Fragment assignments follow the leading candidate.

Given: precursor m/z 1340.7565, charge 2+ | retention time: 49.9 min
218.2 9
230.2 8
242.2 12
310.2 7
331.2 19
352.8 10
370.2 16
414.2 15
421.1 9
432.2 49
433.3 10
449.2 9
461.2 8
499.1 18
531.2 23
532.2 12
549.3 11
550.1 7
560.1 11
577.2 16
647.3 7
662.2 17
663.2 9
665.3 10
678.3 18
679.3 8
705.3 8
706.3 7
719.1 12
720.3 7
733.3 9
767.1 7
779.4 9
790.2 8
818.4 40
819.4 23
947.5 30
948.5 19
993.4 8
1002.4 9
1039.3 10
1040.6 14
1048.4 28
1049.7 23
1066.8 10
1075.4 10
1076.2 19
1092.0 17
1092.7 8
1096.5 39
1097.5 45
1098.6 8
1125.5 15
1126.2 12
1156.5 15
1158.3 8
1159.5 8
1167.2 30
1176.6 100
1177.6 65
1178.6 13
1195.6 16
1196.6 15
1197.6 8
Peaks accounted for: 218.2 is y2, 331.2 is y3, 432.2 is y4, 531.2 is y5, 678.3 is y6, 779.4 is y7, 1096.5 is y10, 1195.6 is y11, 242.2 is b2, 370.2 is b3, 499.1 is b4, 662.2 is b5, 818.4 is b7, 947.5 is b8, 1048.4 is b9, 1176.6 is b10, 414.2 is y4-H2O, 1159.5 is b10-NH3, 433.3 is y4 isotope, 663.2 is b5 isotope, 679.3 is y6 isotope, 819.4 is b7 isotope, 948.5 is b8 isotope, 1177.6 is b10 isotope, 1196.6 is y11 isotope
Sequences that fit:
  IKQEYGVETKPVIVGPYTFVTLAK (prob. 99%)
Matched intensity: 57%; Bonds covered: 16 of 23; Protein match: 5-methyltetrahydropteroyltriglutamate--homocysteine methyltransferase (metE, P80877); Position in protein: 145-168; Protein's organism: Bacillus subtilis; Neutral mass: 2679.498 Da

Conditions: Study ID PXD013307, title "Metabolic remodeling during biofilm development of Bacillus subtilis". The origin of the sample is Bacillus subtilis subsp. subtilis NCIB 3610 = ATCC 6051 = DSM 10. Sample conditions: strain: NCIB 3610; material: pellicle biofilm cells; time: 32 h. Peptides were generated by digestion with trypsin. Peptide fragmentation: HCD. Fragment m/z values are accurate only to about 0.5.